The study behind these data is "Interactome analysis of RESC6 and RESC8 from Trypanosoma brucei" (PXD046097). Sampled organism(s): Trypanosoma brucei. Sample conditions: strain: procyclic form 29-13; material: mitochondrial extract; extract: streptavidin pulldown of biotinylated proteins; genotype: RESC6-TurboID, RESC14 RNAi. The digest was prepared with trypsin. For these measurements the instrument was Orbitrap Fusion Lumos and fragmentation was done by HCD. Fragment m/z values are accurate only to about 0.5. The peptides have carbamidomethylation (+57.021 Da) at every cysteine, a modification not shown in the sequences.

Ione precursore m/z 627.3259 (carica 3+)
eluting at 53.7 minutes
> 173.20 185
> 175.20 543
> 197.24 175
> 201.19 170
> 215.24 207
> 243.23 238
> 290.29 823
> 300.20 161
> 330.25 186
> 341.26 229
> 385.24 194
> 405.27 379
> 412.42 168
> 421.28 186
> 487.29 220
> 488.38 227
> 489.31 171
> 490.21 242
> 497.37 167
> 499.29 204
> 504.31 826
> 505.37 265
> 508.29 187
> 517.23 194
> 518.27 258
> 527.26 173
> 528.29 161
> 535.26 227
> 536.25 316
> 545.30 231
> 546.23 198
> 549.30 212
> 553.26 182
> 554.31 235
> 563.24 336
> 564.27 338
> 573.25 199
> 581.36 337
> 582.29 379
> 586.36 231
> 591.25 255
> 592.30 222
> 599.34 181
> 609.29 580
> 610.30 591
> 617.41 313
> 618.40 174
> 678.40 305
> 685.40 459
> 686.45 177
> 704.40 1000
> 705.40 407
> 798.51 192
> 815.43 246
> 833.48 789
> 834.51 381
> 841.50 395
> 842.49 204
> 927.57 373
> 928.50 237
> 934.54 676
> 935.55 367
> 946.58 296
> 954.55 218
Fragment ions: 175.20 y1, 290.29 y2, 405.27 y3, 504.31 y4, 617.41 y5, 704.40 y6, 833.48 y7, 946.58 y8, 341.26 b3, 488.38 b4, 934.54 b8, 487.29 y4-NH3, 599.34 y5-H2O, 815.43 y7-H2O, 505.37 y4 M+1, 705.40 y6 M+1, 834.51 y7 M+1, 935.55 b8 M+1
Rank 1: KVLFCTGQIESIVDDR (0.99)
Explained intensity: 42%; Backbone bonds with an ion: 10 of 15; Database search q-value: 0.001; Protein match: 2-oxoglutarate dehydrogenase subunit, putative (Tb11.47.0004, Q387A7); Protein's organism: Trypanosoma brucei; Observed mass: 1878.956 Da